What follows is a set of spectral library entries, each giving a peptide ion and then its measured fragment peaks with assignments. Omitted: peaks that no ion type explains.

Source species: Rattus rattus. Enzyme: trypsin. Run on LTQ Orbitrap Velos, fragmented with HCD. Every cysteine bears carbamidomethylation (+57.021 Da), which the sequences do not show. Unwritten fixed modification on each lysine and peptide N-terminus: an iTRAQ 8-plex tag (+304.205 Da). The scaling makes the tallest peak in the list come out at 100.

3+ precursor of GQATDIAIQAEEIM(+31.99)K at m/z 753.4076
101.071 11 immonium Q
305.210 9 tag ion
313.187 8 int(AIQ)
329.146 8 int(QAE)
330.129 6 int(AEE)
451.315 24 y1
490.289 15 b2
561.321 12 b3
614.346 17 y2
662.374 7 b4
727.430 10 y3
777.401 100 b5
856.473 9 y4
890.485 41 b6
961.523 81 b7
985.521 6 y5
1056.555 6 y6
1074.607 17 b8
Confidence: probable, 90%